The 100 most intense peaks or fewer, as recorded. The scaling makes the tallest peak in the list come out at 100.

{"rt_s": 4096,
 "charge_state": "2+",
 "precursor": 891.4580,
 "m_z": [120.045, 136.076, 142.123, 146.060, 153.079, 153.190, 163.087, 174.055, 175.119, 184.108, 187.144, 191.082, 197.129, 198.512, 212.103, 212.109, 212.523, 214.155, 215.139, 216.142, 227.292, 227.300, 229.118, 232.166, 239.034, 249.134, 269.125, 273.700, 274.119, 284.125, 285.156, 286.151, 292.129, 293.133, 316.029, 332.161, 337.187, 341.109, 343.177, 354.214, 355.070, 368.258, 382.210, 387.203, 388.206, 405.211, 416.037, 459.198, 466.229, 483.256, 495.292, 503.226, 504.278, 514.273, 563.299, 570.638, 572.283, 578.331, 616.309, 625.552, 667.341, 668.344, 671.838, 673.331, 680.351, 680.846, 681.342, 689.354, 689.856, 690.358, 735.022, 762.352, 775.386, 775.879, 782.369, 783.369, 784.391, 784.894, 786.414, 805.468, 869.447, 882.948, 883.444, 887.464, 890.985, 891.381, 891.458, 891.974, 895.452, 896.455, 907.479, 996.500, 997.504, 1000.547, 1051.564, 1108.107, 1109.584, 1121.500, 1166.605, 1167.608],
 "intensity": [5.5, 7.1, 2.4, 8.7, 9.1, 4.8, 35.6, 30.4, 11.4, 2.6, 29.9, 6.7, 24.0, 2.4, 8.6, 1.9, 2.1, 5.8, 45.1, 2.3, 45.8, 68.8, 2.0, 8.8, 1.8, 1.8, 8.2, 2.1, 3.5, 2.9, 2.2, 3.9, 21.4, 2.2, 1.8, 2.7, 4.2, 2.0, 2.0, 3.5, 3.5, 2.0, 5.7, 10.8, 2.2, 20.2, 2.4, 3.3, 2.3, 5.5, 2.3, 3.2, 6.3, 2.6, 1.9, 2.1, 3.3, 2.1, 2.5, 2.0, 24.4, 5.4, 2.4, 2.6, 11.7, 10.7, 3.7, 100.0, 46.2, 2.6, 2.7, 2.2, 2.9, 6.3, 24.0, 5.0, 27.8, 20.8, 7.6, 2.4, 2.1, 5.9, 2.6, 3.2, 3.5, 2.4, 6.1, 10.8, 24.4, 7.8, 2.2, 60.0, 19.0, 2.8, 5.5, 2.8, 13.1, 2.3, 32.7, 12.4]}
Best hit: ITW(kyn)PNGLTLDYVTER [0.90]
Formula: C80H124N20O26; Calculated mass: 1780.8996 Da; Precursor error: +1.1 ppm; Cleavages seen: 10 of 14; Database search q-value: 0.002; Protein's organism: Homo sapiens; Precursor neutral mass: 1780.901 Da; Order not shown by the fragments: I1-T2, P4-N5, V12-E14
Ions assigned:
- y1, 175.119
- y4, 504.278
- y5, 667.341
- y6, 782.369
- y7, 895.452
- y8, 996.500
- y9, 1109.584
- y10, 1166.605
- y12(2+), 689.354
- y13(2+), 784.391
- b2, 215.139
- b3, 405.211
- b5, 616.309
- b6, 673.331
- b7, 786.414
- b8, 887.464
- b9, 1000.547
- y2-H2O, 286.151
- y12-H2O(2+), 680.351
- y13-H2O(2+), 775.386
- y13-NH3(2+), 775.879
- b2-H2O, 197.129
- b3-H2O, 387.203
- b8-H2O, 869.447
- a2, 187.144
- precursor-NH3(2+), 882.948
- precursor(2+), 891.458
- int PN-CO, 184.108
- int PN, 212.103
- int LD, 229.118
- int PNG, 269.125
- int TW(kyn)-H2O, 274.119
- int NGL, 285.156
- int TW(kyn), 292.129
- int PNGL, 382.210
- int W(kyn)PNG, 459.198
- int PNGLT, 483.256
- int TW(kyn)PN, 503.226
- immonium Y, 136.076
- b2 iso1, 216.142
- int TW(kyn) iso1, 293.133
- b3-H2O iso1, 388.206
- y5 iso1, 668.344
- y12(2+) iso1, 689.856
- y12(2+) iso2, 690.358
- y6 iso1, 783.369
- y13(2+) iso1, 784.894
- precursor-NH3(2+) iso1, 883.444
- y7 iso1, 896.455
- y8 iso1, 997.504
- y10 iso1, 1167.608

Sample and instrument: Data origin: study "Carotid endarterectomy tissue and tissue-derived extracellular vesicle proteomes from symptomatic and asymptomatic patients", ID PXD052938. The sample was prepared from Homo sapiens. Tissue was pulverised and extracted in RIPA buffer. EVs were isolated by collagenase digestion, size exclusion chromatography and density gradient ultracentrifugation. Digestion used the PreOmics iST kit (Lys-C/trypsin). Label-free LC-MS/MS was run on an Orbitrap Exploris 480. Peptides were produced with trypsin as the protease. Mass spectrometer Orbitrap Exploris 480, fragmentation HCD.